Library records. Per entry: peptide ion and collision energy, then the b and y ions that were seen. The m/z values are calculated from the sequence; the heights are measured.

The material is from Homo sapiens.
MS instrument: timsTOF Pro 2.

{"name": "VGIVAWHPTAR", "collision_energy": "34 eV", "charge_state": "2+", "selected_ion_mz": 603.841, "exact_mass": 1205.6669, "msms": {"270.181": [34, "b(3)+"],"347.204": [27, "y(3)+"],"369.250": [17, "b(4)+"],"440.287": [12, "b(5)+"],"444.257": [100, "y(4)+"],"581.315": [85, "y(5)+"],"626.366": [9, "b(6)+"],"763.425": [18, "b(7)+"],"767.395": [30, "y(6)+"],"838.432": [27, "y(7)+"],"937.500": [45, "y(8)+"],"1107.606": [4, "y(10)+"]}}

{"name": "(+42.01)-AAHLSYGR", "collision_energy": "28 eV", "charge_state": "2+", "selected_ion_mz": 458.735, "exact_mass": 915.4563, "msms": {"322.151": [17, "b(3)+"],"395.204": [23, "y(3)+"],"435.235": [13, "b(4)+"],"482.236": [61, "y(4)+"],"522.267": [3, "b(5)+"],"595.320": [100, "y(5)+"],"732.379": [19, "y(6)+"],"803.416": [12, "y(7)+"]}}

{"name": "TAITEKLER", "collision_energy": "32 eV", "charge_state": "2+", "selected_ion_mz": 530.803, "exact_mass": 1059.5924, "msms": {"417.246": [32, "y(3)+"],"516.266": [45, "b(5)+"],"545.341": [58, "y(4)+"],"674.383": [30, "y(5)+"],"757.445": [42, "b(7)+"],"775.431": [100, "y(6)+"],"888.515": [87, "y(7)+"],"959.552": [41, "y(8)+"]}}

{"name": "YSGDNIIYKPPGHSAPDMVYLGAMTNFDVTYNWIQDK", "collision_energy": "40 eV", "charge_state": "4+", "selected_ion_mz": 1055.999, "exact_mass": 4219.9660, "msms": {"262.140": [36, "y(2)+"],"390.198": [49, "y(3)+"],"423.151": [26, "b(4)+"],"503.282": [100, "y(4)+"],"534.261": [24, "y(8)++"],"583.796": [12, "y(9)++"],"650.278": [13, "b(6)+"],"689.362": [31, "y(5)+"],"714.843": [28, "y(11)++"],"721.857": [14, "b(13)++"],"763.362": [50, "b(7)+"],"800.891": [11, "b(15)++"],"803.405": [39, "y(6)+"],"966.468": [34, "y(7)+"],"1008.480": [12, "y(17)++"],"1021.986": [49, "b(19)++"],"1067.516": [28, "y(8)+"],"1090.012": [12, "y(18)++"],"1103.517": [50, "b(20)++"],"1151.573": [11, "b(10)+"],"1160.059": [86, "b(21)++"],"1166.584": [32, "y(9)+"],"1188.570": [62, "b(22)++"],"1224.089": [49, "b(23)++"],"1281.611": [50, "y(10)+"],"1289.609": [11, "b(24)++"],"1340.133": [26, "b(25)++"],"1397.154": [12, "b(26)++"],"1428.679": [51, "y(11)+"],"1529.738": [52, "b(14)+"],"1542.722": [43, "y(12)+"],"1577.736": [46, "b(29)++"]}}

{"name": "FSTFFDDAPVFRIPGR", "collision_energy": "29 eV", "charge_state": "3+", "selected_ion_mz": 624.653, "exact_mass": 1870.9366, "msms": {"235.108": [31, "b(2)+"],"329.193": [24, "y(3)+"],"442.277": [28, "y(4)+"],"471.288": [38, "y(8)++"],"506.806": [100, "y(9)++"],"564.320": [36, "y(10)++"],"621.833": [36, "y(11)++"],"695.367": [9, "y(12)++"],"768.902": [46, "y(13)++"],"819.425": [53, "y(14)++"],"820.909": [35, "b(14)++"],"862.941": [46, "y(15)++"]}}

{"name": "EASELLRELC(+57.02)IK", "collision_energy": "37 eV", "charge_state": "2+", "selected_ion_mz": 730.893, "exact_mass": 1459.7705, "msms": {"260.197": [79, "y(2)+"],"417.162": [37, "b(4)+"],"420.228": [76, "y(3)+"],"530.246": [45, "b(5)+"],"533.312": [14, "y(4)+"],"662.354": [18, "y(5)+"],"931.539": [14, "y(7)+"],"1041.557": [66, "b(9)+"],"1044.623": [15, "y(8)+"],"1201.588": [100, "b(10)+"],"1260.698": [14, "y(10)+"],"1314.672": [59, "b(11)+"]}}

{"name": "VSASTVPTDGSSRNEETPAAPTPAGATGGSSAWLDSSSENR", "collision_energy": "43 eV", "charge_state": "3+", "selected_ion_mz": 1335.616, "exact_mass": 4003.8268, "msms": {"545.293": [43, "b(6)+"],"979.458": [36, "b(20)++"],"1024.469": [41, "y(21)++"],"1059.988": [100, "y(22)++"],"1093.491": [29, "y(9)+"],"1144.033": [85, "y(24)++"],"1251.560": [32, "y(11)+"],"1305.618": [63, "b(28)++"],"1334.128": [56, "b(29)++"]}}

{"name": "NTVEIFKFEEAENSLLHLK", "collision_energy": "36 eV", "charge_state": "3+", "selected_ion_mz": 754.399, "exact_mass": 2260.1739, "msms": {"216.098": [95, "b(2)+"],"260.197": [100, "y(2)+"],"315.166": [46, "b(3)+"],"397.256": [84, "y(3)+"],"412.753": [37, "y(7)++"],"444.209": [60, "b(4)+"],"490.266": [17, "b(8)++"],"510.340": [59, "y(4)+"],"512.793": [65, "y(9)++"],"577.314": [96, "y(10)++"],"619.309": [56, "b(10)++"],"623.424": [66, "y(5)+"],"641.836": [87, "y(11)++"],"654.827": [37, "b(11)++"],"710.456": [45, "y(6)+"],"715.370": [26, "y(12)++"],"776.370": [16, "b(13)++"],"779.417": [16, "y(13)++"],"824.499": [90, "y(7)+"],"832.456": [13, "b(7)+"],"852.951": [65, "y(14)++"],"909.493": [29, "y(15)++"],"953.541": [59, "y(8)+"],"974.015": [46, "y(16)++"],"1023.549": [59, "y(17)++"],"1024.579": [45, "y(9)+"],"1058.042": [49, "b(18)++"],"1108.567": [72, "b(9)+"],"1153.621": [49, "y(10)+"],"1237.610": [15, "b(10)+"],"1282.664": [83, "y(11)+"],"1429.732": [52, "y(12)+"],"1437.690": [38, "b(12)+"]}}

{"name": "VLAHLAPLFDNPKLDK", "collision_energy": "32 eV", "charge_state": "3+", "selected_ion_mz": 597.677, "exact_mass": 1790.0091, "msms": {"300.689": [58, "y(5)++"],"375.224": [19, "y(3)+"],"421.256": [92, "b(4)+"],"488.759": [56, "y(8)++"],"534.340": [92, "b(5)+"],"593.827": [90, "y(10)++"],"600.372": [48, "y(5)+"],"605.377": [67, "b(6)+"],"714.414": [100, "y(6)+"],"815.514": [21, "b(8)+"],"829.441": [60, "y(7)+"],"976.510": [90, "y(8)+"],"1257.684": [48, "y(11)+"]}}

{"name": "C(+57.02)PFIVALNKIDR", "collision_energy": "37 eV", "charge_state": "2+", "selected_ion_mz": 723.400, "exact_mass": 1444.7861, "msms": {"403.230": [43, "y(3)+"],"405.159": [100, "b(3)+"],"518.243": [56, "b(4)+"],"531.325": [21, "y(4)+"],"617.312": [11, "b(5)+"],"645.368": [23, "y(5)+"],"688.349": [23, "b(6)+"],"758.452": [15, "y(6)+"],"801.433": [61, "b(7)+"],"829.489": [49, "y(7)+"],"928.557": [47, "y(8)+"],"1041.641": [33, "y(9)+"],"1188.710": [10, "y(10)+"]}}

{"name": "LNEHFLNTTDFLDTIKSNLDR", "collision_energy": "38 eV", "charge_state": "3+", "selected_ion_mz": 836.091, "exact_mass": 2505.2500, "msms": {"366.704": [68, "y(6)++"],"423.246": [65, "y(7)++"],"473.769": [93, "y(8)++"],"485.243": [72, "b(8)++"],"494.236": [31, "b(4)+"],"517.273": [15, "y(4)+"],"531.283": [38, "y(9)++"],"593.280": [84, "b(10)++"],"604.305": [100, "y(5)+"],"641.304": [88, "b(5)+"],"661.359": [82, "y(11)++"],"666.815": [34, "b(11)++"],"718.873": [32, "y(12)++"],"723.357": [15, "b(12)++"],"732.400": [73, "y(6)+"],"754.388": [30, "b(6)+"],"769.396": [43, "y(13)++"],"819.920": [85, "y(14)++"],"845.484": [34, "y(7)+"],"868.431": [31, "b(7)+"],"876.942": [15, "y(15)++"],"933.484": [73, "y(16)++"],"946.532": [50, "y(8)+"],"1007.018": [30, "y(17)++"],"1052.521": [50, "b(18)++"],"1061.559": [49, "y(9)+"],"1075.547": [27, "y(18)++"],"1140.069": [15, "y(19)++"],"1166.576": [50, "b(20)++"],"1174.643": [46, "y(10)+"],"1185.553": [32, "b(10)+"],"1332.622": [16, "b(11)+"],"1445.706": [68, "b(12)+"],"1560.733": [31, "b(13)+"],"1638.833": [32, "y(14)+"]}}

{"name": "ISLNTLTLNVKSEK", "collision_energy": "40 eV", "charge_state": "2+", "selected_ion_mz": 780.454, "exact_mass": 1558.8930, "msms": {"276.155": [13, "y(2)+"],"363.187": [27, "y(3)+"],"428.250": [32, "b(4)+"],"491.282": [16, "y(4)+"],"529.298": [77, "b(5)+"],"590.351": [46, "y(5)+"],"704.394": [100, "y(6)+"],"817.478": [61, "y(7)+"],"918.525": [73, "y(8)+"],"1031.609": [29, "y(9)+"],"1069.625": [46, "b(10)+"],"1132.657": [55, "y(10)+"],"1197.720": [12, "b(11)+"],"1246.700": [38, "y(11)+"],"1284.752": [48, "b(12)+"],"1359.784": [45, "y(12)+"],"1413.795": [44, "b(13)+"]}}

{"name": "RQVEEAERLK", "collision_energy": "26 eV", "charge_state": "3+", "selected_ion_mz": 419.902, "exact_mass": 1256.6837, "msms": {"285.167": [17, "b(2)+"],"357.182": [31, "b(6)++"],"384.235": [54, "b(3)+"],"416.298": [12, "y(3)+"],"499.754": [21, "b(8)++"],"513.278": [79, "b(4)+"],"545.341": [17, "y(4)+"],"556.296": [28, "b(9)++"],"616.378": [100, "y(5)+"],"642.321": [21, "b(5)+"],"713.358": [4, "b(6)+"],"745.420": [14, "y(6)+"],"874.463": [12, "y(7)+"]}}